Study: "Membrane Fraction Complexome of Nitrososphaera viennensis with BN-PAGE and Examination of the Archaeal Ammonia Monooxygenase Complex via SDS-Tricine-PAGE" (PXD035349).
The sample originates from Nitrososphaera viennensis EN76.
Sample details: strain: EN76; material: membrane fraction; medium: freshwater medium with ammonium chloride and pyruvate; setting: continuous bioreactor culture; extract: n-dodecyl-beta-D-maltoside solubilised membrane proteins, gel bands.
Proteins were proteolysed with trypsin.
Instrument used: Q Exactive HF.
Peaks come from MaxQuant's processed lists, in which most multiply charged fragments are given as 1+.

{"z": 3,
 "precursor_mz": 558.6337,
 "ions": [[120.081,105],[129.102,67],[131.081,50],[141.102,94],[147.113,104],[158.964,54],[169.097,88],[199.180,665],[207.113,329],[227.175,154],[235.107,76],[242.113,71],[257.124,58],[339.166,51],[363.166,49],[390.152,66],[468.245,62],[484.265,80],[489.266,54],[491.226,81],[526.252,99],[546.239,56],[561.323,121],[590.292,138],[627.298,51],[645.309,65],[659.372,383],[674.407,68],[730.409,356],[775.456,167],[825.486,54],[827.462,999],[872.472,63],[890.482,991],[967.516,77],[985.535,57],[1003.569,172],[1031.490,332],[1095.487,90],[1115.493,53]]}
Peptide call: SFQQVVGTPAGLENVK, probability 0.99
Mods: none
Chemical formula: C74H120N20O24
Calculated monoisotopic mass: 1672.8784 Da
Precursor error: +0.5 ppm
Intensity explained: 48%
Protein's organism: Nitrososphaera viennensis
Observed mass: 1672.879 Da
Residues whose order the peaks leave open: S1-F2, G7-T8, G11-L12, E13-V15
Fragment ions:
120.08	imm. F
129.10	y1-H2O
141.10	internal-PA-CO
147.11	y1
169.10	internal-PA
207.11	a2
235.11	b2
257.12	internal-QQ
363.17	b3
468.25	internal-PAGLE
484.27	y10-H2O++
489.27	y4
491.23	b4
590.29	b5
659.37	y6
730.41	y7
827.46	y8
967.52	y10-H2O
985.54	y10